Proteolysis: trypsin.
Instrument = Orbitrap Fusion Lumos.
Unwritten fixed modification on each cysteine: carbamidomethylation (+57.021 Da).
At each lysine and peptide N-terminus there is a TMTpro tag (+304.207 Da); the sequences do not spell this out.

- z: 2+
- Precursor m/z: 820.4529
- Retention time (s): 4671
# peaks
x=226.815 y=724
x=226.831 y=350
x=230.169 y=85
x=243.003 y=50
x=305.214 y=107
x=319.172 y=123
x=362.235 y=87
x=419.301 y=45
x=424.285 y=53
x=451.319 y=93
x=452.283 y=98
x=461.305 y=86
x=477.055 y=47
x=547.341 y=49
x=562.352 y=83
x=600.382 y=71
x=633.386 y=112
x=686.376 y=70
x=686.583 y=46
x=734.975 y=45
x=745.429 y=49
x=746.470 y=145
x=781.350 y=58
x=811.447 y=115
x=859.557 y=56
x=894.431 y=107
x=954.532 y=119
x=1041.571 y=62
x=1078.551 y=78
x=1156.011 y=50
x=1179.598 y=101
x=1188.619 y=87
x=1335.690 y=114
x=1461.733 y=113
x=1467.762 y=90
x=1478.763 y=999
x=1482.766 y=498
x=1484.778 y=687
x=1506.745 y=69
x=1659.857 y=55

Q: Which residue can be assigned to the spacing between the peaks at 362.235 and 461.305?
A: Measured gap 99.070 versus residue mass 99.068: a match to valine (V).

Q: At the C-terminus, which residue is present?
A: That is arginine (R).

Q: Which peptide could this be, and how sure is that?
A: GVTAIITMTESGR (confidence 99%)

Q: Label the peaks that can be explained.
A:
746.470 b5
319.172 y3
811.447 precursor-18^2+
633.386 b4
894.431 y8
305.214 whole tag
1179.598 y11
362.235 b1
461.305 b2
562.352 b3
1078.551 y10
781.350 y7
859.557 b6